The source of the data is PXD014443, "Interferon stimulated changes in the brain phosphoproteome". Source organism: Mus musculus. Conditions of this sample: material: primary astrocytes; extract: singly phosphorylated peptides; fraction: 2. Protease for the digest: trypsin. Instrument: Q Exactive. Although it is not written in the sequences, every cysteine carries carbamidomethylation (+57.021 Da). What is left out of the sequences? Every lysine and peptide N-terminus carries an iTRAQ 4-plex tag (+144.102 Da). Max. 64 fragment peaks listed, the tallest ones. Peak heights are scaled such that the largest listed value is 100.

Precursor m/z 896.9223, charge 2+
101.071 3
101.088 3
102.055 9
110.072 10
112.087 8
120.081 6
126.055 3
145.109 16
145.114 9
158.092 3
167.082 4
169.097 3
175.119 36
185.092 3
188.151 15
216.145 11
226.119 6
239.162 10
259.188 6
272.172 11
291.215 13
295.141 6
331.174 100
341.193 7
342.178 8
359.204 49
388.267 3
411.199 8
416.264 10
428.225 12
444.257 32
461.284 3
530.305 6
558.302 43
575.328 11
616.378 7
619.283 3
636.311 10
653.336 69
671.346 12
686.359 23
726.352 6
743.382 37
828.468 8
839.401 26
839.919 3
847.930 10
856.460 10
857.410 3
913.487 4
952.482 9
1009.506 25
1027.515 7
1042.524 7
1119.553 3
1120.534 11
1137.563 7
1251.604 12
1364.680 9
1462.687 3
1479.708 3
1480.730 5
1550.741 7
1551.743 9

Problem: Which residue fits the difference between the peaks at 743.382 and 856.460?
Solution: Taking the difference yields 113.078, in agreement with leucine or isoleucine (L/I), residue mass 113.084.

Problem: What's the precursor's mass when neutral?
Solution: In daltons, 1791.830, from (m/z − 1.00728) × 2.

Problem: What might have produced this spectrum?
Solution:
  ADLNQGIGEPQS[+79.9663]PSR (confidence 0.99)

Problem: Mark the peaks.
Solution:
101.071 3 imm. Q
101.088 3 ?
102.055 9 imm. E
110.072 10 ?
112.087 8 imm. R-NH3
120.081 6 ?
126.055 3 ?
145.109 16 intact tag
145.114 9 ?
158.092 3 y(1)-NH3+
167.082 4 internal PS-H2O
169.097 3 ?
175.119 36 y(1)+
185.092 3 internal PS
188.151 15 a(1)+
216.145 11 b(1)+
226.119 6 internal PQ
239.162 10 ?
259.188 6 ?
272.172 11 ?
291.215 13 ?
295.141 6 ?
331.174 100 b(2)+
341.193 7 y(3)-H2O+
342.178 8 y(3)-NH3+
359.204 49 y(3)+
388.267 3 ?
411.199 8 ?
416.264 10 a(3)+
428.225 12 y(4)-H3PO4+
444.257 32 b(3)+
461.284 3 ?
530.305 6 a(4)+
558.302 43 b(4)+
575.328 11 ?
616.378 7 ?
619.283 3 ?
636.311 10 ?
653.336 69 y(6)-H3PO4+
671.346 12 ?
686.359 23 b(5)+
726.352 6 b(6)-NH3+
743.382 37 b(6)+
828.468 8 a(7)+
839.401 26 y(8)-H3PO4+
839.919 3 ?
847.930 10 precursor-H3PO4++
856.460 10 b(7)+
857.410 3 ?
913.487 4 b(8)+
952.482 9 y(9)-H3PO4+
1009.506 25 y(10)-H3PO4+
1027.515 7 ?
1042.524 7 b(9)+
1119.553 3 ?
1120.534 11 ?
1137.563 7 y(11)-H3PO4+
1251.604 12 y(12)-H3PO4+
1364.680 9 y(13)-H3PO4+
1462.687 3 ?
1479.708 3 y(14)-H3PO4+
1480.730 5 ?
1550.741 7 ?
1551.743 9 ?

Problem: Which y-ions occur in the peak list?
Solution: y1 and y3.

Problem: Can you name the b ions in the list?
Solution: b1, b2, b3, b4, b5, b6, b7, b8 and b9.

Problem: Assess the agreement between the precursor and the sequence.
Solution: The calculated m/z is 896.9210, so the error is +1.5 ppm.

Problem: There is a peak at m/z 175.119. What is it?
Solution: It is y(1)+ at m/z 175.119: the last residue (R), charge 1+.